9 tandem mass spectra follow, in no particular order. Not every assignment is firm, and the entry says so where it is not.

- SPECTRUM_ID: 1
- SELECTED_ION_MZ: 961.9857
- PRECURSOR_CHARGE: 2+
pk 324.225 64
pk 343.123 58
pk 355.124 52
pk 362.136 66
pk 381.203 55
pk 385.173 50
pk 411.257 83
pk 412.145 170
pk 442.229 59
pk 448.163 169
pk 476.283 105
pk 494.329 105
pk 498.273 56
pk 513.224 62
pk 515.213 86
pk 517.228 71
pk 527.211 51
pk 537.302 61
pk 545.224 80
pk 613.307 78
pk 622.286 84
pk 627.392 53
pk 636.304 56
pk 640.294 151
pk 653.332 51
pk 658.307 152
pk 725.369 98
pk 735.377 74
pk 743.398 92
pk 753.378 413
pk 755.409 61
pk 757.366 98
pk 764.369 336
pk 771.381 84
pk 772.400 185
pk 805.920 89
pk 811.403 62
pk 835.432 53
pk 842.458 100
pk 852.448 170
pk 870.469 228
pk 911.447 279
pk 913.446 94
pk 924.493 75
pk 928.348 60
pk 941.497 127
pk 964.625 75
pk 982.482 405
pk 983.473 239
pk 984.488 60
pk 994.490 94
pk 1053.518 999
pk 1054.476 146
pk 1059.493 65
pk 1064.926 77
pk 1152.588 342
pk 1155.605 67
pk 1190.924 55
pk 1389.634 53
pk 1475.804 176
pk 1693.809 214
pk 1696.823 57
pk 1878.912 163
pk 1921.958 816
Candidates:
- TN[Deamidated]GSSPLLVAAFGAC[Carbamidomethyl]SLTR | 0.95
Matched intensity: 50%
Annotation: [(343.123, "b4-H2O"), (448.163, "b5"), (476.283, "y4"), (517.228, "a6"), (527.211, "b6-H2O"), (545.224, "b6"), (636.304, "y5"), (640.294, "b7-H2O"), (658.307, "b7"), (743.398, "a8"), (753.378, "b8-H2O"), (764.369, "y7"), (771.381, "b8"), (852.448, "b9-H2O"), (870.469, "b9"), (911.447, "y8"), (941.497, "b10"), (982.482, "y9"), (1053.518, "y10"), (1152.588, "y11"), (1475.804, "y14")]

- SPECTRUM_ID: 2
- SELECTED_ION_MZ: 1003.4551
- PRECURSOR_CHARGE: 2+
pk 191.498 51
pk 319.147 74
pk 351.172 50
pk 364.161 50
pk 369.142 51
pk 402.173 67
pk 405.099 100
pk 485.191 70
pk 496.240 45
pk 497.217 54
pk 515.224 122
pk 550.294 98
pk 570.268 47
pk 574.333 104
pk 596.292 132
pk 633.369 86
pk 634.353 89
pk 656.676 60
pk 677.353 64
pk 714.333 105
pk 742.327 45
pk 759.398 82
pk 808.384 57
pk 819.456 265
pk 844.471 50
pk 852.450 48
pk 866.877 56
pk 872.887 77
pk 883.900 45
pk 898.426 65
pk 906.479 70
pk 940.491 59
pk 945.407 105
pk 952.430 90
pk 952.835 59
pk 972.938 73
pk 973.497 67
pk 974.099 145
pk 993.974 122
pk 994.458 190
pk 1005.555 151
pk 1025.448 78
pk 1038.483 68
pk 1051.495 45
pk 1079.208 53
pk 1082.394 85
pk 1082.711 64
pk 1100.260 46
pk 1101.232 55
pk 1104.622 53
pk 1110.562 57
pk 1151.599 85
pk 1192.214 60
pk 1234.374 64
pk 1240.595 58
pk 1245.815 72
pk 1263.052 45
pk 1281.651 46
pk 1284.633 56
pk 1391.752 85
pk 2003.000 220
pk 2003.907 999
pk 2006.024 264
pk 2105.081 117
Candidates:
- THYGPGTGPIWLDDMGC[Carbamidomethyl]K via the M+1 peak | 0.50
Annotation: [(364.161, "y3"), (402.173, "b3"), (714.333, "b7"), (883.900, "y16 2+"), (952.430, "y17 2+")]

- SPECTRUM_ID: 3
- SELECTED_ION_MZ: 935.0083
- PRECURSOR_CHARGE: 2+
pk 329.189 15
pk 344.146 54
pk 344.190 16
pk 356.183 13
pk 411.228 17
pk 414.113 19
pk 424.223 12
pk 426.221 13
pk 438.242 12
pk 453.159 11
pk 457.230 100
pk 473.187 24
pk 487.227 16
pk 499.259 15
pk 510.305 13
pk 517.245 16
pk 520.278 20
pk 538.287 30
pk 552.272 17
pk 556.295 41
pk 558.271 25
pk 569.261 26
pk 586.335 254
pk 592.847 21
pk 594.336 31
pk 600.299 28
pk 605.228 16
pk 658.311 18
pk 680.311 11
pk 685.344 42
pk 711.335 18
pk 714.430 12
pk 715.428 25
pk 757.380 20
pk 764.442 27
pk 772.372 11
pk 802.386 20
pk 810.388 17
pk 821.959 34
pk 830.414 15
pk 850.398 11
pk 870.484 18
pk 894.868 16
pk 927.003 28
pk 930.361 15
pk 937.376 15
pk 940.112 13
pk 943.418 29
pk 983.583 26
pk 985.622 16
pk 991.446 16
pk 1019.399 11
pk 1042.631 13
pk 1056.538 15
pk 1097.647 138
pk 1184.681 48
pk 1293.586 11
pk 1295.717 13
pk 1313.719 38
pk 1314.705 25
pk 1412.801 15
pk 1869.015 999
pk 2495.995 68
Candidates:
- EDVLVDTPIALVQVSDR | 0.60
Annotation: [(344.146, "b3"), (457.230, "b4"), (538.287, "b5-H2O"), (556.295, "b5"), (772.372, "b7"), (870.484, "y16 2+"), (1097.647, "y10"), (1295.717, "y12-H2O"), (1313.719, "y12"), (1412.801, "y13")]

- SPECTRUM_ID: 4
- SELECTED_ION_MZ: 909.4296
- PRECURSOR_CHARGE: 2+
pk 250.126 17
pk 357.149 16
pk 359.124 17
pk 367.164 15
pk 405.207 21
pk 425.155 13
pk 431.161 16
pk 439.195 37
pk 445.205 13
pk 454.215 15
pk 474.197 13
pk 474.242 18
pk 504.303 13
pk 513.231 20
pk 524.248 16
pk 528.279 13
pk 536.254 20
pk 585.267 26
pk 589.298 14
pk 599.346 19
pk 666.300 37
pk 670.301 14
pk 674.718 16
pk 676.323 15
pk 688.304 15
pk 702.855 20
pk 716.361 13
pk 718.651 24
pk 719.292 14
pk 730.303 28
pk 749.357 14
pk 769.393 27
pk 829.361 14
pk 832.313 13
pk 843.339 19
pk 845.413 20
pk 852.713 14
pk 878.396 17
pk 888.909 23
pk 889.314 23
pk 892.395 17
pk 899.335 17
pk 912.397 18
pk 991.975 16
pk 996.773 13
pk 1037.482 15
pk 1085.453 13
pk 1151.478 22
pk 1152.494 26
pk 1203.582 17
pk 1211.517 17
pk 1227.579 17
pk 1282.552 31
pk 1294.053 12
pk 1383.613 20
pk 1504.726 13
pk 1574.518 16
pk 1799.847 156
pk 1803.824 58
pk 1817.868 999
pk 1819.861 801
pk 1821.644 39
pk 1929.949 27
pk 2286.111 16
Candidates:
- MRPSTDTITVMVENSH | 0.45
Annotation: [(357.149, "y3"), (454.215, "b4-H2O"), (585.267, "y5"), (670.301, "b6-H2O"), (688.304, "b6"), (1227.579, "y11-H2O")]

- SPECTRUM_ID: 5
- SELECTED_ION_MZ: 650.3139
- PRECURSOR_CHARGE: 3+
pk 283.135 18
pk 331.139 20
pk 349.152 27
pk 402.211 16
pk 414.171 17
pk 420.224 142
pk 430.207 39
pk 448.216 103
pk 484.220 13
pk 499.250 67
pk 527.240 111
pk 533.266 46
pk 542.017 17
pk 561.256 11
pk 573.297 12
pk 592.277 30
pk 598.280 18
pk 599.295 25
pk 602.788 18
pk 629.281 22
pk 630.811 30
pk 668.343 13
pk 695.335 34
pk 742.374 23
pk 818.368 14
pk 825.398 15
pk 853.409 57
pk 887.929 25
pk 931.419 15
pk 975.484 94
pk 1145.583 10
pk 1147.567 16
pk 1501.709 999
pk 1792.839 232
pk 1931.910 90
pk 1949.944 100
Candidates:
- GVSGFP[Oxidation]GADGIP[Oxidation]GHPGQGGPR | 0.35
Annotation: [(283.135, "b4-H2O"), (420.224, "a5"), (430.207, "b5-H2O"), (448.216, "b5"), (561.256, "b6"), (573.297, "y12 2+"), (630.811, "y13 2+"), (668.343, "y7"), (853.409, "y18 2+"), (887.929, "y19-H2O 2+"), (975.484, "y10"), (1145.583, "y12"), (1501.709, "y16"), (1792.839, "y19")]

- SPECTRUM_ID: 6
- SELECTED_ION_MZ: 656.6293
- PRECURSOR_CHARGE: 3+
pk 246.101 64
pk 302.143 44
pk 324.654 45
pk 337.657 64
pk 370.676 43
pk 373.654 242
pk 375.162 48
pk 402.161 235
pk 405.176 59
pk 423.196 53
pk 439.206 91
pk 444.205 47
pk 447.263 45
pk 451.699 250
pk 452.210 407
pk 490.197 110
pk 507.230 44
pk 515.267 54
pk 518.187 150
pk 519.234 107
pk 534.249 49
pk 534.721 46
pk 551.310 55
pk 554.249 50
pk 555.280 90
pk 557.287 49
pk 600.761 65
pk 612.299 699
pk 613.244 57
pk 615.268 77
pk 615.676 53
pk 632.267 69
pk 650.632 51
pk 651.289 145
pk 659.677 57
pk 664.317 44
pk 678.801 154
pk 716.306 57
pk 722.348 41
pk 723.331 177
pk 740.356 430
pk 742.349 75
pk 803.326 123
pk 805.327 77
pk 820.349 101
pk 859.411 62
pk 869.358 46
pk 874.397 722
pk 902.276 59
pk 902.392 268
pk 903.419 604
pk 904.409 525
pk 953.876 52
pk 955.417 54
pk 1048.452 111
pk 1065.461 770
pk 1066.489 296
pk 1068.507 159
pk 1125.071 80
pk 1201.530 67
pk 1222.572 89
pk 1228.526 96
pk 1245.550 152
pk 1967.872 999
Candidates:
- SDDSLPMGVVVDYTNQVE | 0.60
Annotation: [(615.268, "b6"), (650.632, "precursor-H2O 3+"), (803.326, "b8"), (874.397, "a9"), (902.392, "b9"), (1066.489, "y9"), (1222.572, "y11")]

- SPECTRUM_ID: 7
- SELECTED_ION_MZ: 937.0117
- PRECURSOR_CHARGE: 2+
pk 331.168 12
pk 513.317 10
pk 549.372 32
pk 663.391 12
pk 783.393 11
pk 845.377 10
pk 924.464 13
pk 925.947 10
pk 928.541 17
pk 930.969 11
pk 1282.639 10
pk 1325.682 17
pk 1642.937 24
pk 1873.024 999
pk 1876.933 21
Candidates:
- TELRPGETLNVN[Deamidated]FLLR | 0.75
- TELRPGETLN[Deamidated]VNFLLR | 0.10
Same sequence; the site is what is uncertain.
Annotation for the leading candidate: [(663.391, "y5"), (783.393, "b7"), (1325.682, "b12"), (1642.937, "y14"), (1873.024, "precursor")]

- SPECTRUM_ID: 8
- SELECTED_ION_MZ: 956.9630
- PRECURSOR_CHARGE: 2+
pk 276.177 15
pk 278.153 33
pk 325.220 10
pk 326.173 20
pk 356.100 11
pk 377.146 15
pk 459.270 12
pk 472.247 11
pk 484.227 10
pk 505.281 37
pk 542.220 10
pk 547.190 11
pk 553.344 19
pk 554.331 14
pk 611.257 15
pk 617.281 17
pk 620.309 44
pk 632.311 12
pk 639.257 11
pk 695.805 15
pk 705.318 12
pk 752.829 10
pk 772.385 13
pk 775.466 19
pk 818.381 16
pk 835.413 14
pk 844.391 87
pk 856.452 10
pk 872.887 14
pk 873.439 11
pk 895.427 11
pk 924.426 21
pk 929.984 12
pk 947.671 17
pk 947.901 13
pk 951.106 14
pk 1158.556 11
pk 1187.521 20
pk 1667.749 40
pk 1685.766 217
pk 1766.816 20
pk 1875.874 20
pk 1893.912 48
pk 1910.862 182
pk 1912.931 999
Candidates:
- KVPLDSSPATC[Carbamidomethyl]HN[Deamidated]NIMK | 0.65
Annotation: [(278.153, "y2"), (325.220, "b3"), (505.281, "y4"), (553.344, "b5"), (620.309, "y5"), (818.381, "b15 2+"), (1667.749, "y15-H2O"), (1685.766, "y15"), (1766.816, "b16"), (1912.931, "precursor")]

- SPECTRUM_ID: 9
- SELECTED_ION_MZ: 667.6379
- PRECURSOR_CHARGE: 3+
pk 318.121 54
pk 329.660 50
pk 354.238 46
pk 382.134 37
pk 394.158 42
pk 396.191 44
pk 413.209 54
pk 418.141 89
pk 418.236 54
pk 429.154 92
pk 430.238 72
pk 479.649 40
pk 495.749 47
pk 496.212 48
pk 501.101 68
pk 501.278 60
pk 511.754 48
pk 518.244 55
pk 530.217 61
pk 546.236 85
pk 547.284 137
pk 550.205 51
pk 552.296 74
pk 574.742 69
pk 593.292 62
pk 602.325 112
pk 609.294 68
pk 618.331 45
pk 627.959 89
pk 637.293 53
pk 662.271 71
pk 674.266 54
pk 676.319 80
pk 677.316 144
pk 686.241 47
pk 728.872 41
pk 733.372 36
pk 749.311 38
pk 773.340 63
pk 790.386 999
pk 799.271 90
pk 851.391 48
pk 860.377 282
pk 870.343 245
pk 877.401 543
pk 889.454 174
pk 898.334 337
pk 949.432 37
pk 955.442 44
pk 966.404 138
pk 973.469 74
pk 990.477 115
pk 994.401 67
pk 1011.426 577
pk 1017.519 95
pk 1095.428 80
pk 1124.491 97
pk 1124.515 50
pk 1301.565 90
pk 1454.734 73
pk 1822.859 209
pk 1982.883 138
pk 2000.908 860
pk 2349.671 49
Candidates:
- CGQEEHDVLLSNEEDRK | 0.99
Matched intensity: 52%
Annotation: [(329.660, "y5-H2O 2+"), (382.134, "int(EHD)"), (418.141, "b4"), (418.236, "y3"), (495.749, "y8 2+"), (547.284, "y4"), (552.296, "y9 2+"), (676.319, "y5"), (773.340, "y6-NH3"), (799.271, "b7"), (860.377, "y7-NH3"), (870.343, "a8"), (877.401, "y7"), (898.334, "b8"), (949.432, "y16 2+"), (973.469, "y8-NH3"), (990.477, "y8"), (994.401, "b9-NH3"), (1011.426, "b9"), (1124.515, "b10"), (1454.734, "y12"), (1822.859, "y15-H2O"), (2000.908, "precursor")]

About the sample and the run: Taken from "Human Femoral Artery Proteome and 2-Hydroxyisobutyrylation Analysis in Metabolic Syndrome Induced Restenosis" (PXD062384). The origin of the sample is Homo sapiens. Digestion of the proteins employed trypsin. Which instrument? timsTOF Pro. Fragment m/z values are singly charged equivalents where a charge could be assigned, and as recorded otherwise.